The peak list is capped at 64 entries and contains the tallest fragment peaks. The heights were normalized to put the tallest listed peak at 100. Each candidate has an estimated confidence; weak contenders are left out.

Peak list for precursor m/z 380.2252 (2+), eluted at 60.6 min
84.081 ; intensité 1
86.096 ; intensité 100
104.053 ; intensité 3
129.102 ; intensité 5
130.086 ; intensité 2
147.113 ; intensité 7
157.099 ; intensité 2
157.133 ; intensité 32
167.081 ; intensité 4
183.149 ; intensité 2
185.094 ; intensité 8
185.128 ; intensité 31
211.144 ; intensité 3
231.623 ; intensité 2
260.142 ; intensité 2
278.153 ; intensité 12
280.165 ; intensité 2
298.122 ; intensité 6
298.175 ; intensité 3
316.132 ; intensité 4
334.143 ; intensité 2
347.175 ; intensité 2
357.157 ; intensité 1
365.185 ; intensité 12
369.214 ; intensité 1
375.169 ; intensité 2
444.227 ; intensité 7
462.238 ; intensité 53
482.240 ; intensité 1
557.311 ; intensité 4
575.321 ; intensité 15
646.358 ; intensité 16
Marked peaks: Imm-K-NH3 = 84.081; Imm-L/I = 86.096; Imm-M = 104.053; y1-H2O = 129.102; y1-NH3 = 130.086; y1 = 147.113; PS-CO internal = 157.099; a2 = 157.133; PS-H2O internal = 167.081; LP-CO internal = 183.149; PS internal = 185.094; b2 = 185.128; LP internal = 211.144; y4(2+) = 231.623; y2-H2O = 260.142; y2 = 278.153; LPS-H2O internal = 280.165; PSM-H2O internal = 298.122; LPS internal = 298.175; PSM internal = 316.132; y3-H2O = 347.175; y3 = 365.185; ALPS internal = 369.214; y4-H2O = 444.227; y4 = 462.238; y5-H2O = 557.311; y5 = 575.321; y6 = 646.358
Best match: LALPSMK
Est. probability: 0.99
Calculated monoisotopic mass: 758.4360 Da
Intensity explained: 98%
Bond coverage: 6 of 6
Species: Cupriavidus metallidurans
Neutral mass: 758.436 Da
Residues the ladder does not order: none

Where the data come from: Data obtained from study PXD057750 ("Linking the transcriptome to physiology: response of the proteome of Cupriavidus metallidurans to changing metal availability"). The biological source of the sample is Cupriavidus metallidurans CH34. Cupriavidus metallidurans CH34 and its plasmid-free derivative AE104 were challenged with a toxic metal mix or starved of metals with EDTA and compared with untreated controls. Label-free bottom-up proteomics measured the proteome changes after 3 hours (1.5 cell duplications), in soluble and membrane fractions. Conditions of this sample: medium: Tris-buffered mineral salt medium with sodium gluconate. Digestion enzyme: trypsin. Which instrument and fragmentation? Orbitrap Exploris 480 and HCD.